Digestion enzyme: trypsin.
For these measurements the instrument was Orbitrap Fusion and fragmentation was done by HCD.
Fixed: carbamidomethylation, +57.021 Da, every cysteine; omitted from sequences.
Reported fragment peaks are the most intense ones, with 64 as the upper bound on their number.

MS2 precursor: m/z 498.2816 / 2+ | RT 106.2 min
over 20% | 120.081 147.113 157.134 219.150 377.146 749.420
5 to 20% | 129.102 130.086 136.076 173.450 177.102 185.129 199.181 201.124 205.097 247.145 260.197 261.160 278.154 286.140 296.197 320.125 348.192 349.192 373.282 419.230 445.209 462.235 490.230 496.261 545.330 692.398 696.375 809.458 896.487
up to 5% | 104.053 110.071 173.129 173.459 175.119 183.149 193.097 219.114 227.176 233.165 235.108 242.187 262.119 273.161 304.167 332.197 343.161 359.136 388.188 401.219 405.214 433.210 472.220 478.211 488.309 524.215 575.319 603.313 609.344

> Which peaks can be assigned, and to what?
* 147.113 = y1
* 260.197 = y2
* 373.282 = y3
* 488.309 = y4
* 545.330 = y5
* 692.398 = y6
* 749.420 = y7
* 896.487 = y8
* 247.145 = b2
* 304.167 = b3
* 129.102 = y1-H2O
* 130.086 = y1-NH3
* 242.187 = y2-H2O
* 219.150 = a2
* 177.102 = internal FG-CO
* 199.181 = internal IL-CO
* 205.097 = internal FG
* 227.176 = internal IL
* 262.119 = internal GFG
* 286.140 = internal GDI
* 320.125 = internal FGD
* 377.146 = internal GFGD
* 433.210 = internal FGDI
* 120.081 = immonium F

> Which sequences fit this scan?
VFGFGDILK
Match probability: 99%